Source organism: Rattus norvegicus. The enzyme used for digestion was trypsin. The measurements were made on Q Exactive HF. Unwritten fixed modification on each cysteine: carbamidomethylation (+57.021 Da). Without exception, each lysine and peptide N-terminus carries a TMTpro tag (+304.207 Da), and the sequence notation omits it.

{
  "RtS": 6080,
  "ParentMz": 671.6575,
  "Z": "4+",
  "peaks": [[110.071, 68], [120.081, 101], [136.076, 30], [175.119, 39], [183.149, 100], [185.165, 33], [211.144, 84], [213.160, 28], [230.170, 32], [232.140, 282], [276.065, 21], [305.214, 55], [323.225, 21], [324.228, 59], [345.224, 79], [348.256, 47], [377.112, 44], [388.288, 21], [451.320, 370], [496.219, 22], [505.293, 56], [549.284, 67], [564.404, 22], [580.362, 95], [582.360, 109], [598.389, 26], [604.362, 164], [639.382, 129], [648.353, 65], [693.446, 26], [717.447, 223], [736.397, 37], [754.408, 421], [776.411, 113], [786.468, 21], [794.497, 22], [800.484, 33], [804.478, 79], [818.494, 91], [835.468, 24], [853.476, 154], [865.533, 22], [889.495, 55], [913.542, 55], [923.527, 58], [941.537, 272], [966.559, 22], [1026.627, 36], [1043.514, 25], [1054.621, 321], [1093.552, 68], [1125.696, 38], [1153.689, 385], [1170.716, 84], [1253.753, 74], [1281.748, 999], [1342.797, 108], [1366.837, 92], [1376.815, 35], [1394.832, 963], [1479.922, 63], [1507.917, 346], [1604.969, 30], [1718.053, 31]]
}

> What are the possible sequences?
1. EVLASHLVQLIPILVN[Deamidated]GMK 0.95

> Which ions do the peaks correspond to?
110.071 is imm H | 183.149 is int IP-CO | 185.165 is int VL-CO | 211.144 is int IP | 213.160 is int VL | 305.214 is whole tag | 324.228 is int LIP | 451.320 is y1 | 582.360 is y2 | 639.382 is y3 | 717.447 is b4 | 736.397 is y4-H2O | 754.408 is y4 | 786.468 is b5-H2O | 804.478 is b5 | 853.476 is y5 | 913.542 is a6 | 923.527 is b6-H2O | 941.537 is b6 | 966.559 is y6 | 1026.627 is a7 | 1054.621 is b7 | 1125.696 is a8 | 1153.689 is b8 | 1253.753 is a9 | 1281.748 is b9 | 1366.837 is a10 | 1376.815 is b10-H2O | 1394.832 is b10 | 1479.922 is a11 | 1507.917 is b11 | 1604.969 is b12 | 1718.053 is b13

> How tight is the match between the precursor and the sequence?
Theory gives m/z 671.6574; the error is then +0.2 ppm.

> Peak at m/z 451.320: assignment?
The ion at m/z 451.320 is y1, corresponding to the last residue (K), charge 1+.